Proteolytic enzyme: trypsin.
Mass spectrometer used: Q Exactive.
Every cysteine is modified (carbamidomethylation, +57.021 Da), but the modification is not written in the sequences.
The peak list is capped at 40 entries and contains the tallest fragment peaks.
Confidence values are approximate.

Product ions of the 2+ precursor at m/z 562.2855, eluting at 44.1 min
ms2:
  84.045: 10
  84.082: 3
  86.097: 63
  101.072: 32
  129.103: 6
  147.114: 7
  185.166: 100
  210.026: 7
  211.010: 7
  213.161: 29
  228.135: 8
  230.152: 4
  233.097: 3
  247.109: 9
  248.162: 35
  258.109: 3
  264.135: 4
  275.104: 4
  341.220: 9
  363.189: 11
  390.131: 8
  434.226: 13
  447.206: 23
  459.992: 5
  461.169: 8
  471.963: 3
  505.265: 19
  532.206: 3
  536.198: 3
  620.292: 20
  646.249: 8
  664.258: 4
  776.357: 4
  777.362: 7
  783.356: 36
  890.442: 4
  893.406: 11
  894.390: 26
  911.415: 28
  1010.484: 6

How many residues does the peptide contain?
10 amino acid residues.

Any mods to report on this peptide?
None.

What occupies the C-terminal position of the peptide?
Lysine, written K.

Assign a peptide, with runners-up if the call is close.
LVQYDAADTK (confidence 0.99)

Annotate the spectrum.
mz,ion
185.166,a2
86.097,L/I immonium
783.356,y7
248.162,y2
101.072,Q immonium
213.161,b2
911.415,y8
894.390,y8-NH3
447.206,y8-H2O 2+
620.292,y6
505.265,y5
434.226,y4
363.189,y3
893.406,y8-H2O
84.045,Q-NH3 immonium
341.220,b3
228.135,internal VQ
147.114,y1
1010.484,y9
129.103,y1-H2O
230.152,y2-H2O
258.109,internal DAA
84.082,K-NH3 immonium